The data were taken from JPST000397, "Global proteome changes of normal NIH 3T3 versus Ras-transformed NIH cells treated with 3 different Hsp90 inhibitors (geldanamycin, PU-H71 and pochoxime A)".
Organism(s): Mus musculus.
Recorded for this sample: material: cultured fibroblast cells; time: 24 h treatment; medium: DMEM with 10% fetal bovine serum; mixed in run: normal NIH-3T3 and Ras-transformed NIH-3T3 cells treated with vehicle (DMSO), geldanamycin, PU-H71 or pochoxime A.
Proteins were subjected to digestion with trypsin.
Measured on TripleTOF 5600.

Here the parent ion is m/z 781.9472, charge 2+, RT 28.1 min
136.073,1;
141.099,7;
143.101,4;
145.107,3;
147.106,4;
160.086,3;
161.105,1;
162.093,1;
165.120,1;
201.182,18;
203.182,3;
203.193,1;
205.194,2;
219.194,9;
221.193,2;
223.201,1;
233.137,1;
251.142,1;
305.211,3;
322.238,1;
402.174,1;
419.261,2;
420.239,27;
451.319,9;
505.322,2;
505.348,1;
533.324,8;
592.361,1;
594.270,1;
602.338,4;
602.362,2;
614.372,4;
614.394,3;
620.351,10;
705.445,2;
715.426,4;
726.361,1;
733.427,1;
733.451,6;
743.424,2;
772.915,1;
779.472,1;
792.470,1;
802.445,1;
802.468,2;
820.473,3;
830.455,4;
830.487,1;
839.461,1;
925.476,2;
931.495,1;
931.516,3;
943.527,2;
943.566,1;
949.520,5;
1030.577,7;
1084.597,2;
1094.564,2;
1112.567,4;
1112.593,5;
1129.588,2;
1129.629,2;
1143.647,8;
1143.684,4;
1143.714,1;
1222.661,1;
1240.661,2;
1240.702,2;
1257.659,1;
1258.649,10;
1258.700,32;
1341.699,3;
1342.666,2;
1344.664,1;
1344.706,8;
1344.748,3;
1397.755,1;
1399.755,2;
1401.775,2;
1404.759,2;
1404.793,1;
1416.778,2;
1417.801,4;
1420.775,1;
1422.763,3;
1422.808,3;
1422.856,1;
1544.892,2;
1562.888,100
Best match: [+304.2054]-DISLSEYK[+304.2054]
Estimated probability: 0.99
Modified residues: an iTRAQ 8-plex tag on the N-terminus and an iTRAQ 8-plex tag on K8; Chemical formula: C56[13C]14H115N15[15N]2O22; Theoretical neutral mass: 1561.8813 Da; Matched intensity: 53%; From protein: Peroxiredoxin-1 (Prdx1, P35700); Location: 28-35; Organism: Mus musculus; Precursor neutral mass: 1561.880 Da; Order not shown by the fragments: none
Ions assigned: immonium Y at 136.07, intact tag at 305.21, b1 at 420.24, y1 at 451.32, a2 at 505.32, b2 at 533.32, a3 at 592.36, b3-H2O at 602.34, y2 at 614.37, b3 at 620.35, a4 at 705.45, b4-H2O at 715.43, b4 at 733.45, y3 at 743.42, b5-H2O at 802.47, b5 at 820.47, y4 at 830.46, b6-H2O at 931.50, y5 at 943.53, b6 at 949.52, y6 at 1030.58, b7-H2O at 1094.56, b7 at 1112.57, y7 at 1143.65, prec at 1562.89